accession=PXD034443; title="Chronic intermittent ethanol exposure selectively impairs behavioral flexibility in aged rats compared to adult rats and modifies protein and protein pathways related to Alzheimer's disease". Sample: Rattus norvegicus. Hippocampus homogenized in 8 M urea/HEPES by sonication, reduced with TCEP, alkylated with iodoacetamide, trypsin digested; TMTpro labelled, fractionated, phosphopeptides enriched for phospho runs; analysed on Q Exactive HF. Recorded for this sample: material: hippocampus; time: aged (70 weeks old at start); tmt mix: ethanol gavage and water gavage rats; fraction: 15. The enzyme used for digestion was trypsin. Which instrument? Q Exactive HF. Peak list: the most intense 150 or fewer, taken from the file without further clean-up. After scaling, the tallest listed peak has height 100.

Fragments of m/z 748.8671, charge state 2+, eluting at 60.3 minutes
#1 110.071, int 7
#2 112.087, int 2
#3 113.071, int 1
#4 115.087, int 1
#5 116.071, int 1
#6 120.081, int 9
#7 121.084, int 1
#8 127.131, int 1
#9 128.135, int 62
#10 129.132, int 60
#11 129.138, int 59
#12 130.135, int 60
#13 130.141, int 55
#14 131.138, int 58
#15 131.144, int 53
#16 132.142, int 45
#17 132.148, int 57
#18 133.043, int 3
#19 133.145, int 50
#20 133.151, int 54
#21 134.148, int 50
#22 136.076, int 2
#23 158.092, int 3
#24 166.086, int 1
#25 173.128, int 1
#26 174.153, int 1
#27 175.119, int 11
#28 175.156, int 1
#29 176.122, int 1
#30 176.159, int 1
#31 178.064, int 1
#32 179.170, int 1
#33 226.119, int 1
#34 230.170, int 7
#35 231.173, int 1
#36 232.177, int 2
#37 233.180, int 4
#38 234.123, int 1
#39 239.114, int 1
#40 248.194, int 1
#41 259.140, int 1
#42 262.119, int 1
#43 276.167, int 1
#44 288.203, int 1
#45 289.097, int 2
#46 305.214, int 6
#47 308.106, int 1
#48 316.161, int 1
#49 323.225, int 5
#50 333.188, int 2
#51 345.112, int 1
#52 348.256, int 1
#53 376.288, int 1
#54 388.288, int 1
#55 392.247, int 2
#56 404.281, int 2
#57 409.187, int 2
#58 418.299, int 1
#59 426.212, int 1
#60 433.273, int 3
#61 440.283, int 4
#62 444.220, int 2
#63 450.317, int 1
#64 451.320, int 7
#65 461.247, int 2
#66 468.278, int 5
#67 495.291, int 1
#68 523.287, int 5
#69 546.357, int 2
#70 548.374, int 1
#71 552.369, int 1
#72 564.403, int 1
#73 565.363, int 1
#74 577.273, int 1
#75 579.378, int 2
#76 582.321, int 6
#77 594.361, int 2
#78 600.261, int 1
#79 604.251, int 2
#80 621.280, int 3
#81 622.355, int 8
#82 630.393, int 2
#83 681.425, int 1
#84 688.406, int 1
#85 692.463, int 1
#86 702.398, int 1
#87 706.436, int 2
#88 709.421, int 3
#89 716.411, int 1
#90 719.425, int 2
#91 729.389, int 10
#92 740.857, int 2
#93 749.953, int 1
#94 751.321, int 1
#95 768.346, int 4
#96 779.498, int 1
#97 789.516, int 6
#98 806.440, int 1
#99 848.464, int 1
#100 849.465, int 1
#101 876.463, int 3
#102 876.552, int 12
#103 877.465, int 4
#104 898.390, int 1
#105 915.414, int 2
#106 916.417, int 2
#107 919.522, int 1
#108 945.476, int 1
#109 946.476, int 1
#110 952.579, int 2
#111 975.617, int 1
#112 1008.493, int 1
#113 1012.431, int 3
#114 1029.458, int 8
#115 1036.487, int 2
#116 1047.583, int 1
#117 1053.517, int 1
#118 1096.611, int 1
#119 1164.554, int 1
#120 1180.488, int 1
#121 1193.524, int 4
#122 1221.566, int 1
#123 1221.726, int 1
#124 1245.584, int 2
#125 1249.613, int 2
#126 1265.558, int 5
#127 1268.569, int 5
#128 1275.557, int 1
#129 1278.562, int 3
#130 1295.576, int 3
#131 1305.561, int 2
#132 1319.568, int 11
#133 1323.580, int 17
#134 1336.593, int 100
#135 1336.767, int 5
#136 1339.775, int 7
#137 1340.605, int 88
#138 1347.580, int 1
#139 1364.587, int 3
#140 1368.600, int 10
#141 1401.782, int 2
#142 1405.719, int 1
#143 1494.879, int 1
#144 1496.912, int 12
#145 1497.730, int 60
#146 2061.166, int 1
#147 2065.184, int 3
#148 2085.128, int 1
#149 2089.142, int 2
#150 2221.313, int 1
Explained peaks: R-NH3 immonium (112.087), F immonium (120.081), F immonium iso1 (121.084), tag reporter (127.131), tag reporter (128.135), tag reporter (129.132), tag reporter (129.138), tag reporter (130.135), tag reporter (130.141), tag reporter (131.138), tag reporter (131.144), tag reporter (132.142), tag reporter (132.148), C(cam) immonium (133.043), tag reporter (133.145), tag reporter (133.151), tag reporter (134.148), Y immonium (136.076), y1-NH3+ (158.092), y1+ (175.119), y1+ iso1 (176.122), y2-NH3+ (259.140), y2+ (276.167), tag ion (305.214), y3-NH3+ (316.161), y3+ (333.188), a1+ (440.283), y4-NH3+ (444.220), y4+ (461.247), b1+ (468.278), b2+ (582.321), y5-NH3+ (604.251), y5+ (621.280), b3+ (729.389), y6-NH3+ (751.321), y6+ (768.346), a4+ (848.464), a4+ iso1 (849.465), b4+ (876.463), y7-NH3+ (898.390), y7+ (915.414), a5+ (1008.493), y8-NH3+ (1012.431), y8+ (1029.458), b5+ (1036.487), b6+ (1164.554), b7+ (1221.566)
Possible peptides:
1. (+304.21)-YNFFC(+57.02)QGTR 0.99
Chemical formula: C61[13C]7H98N16[15N]2O18S
Backbone bonds with an ion: 8 of 8
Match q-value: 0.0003
Residues whose order the peaks leave open: none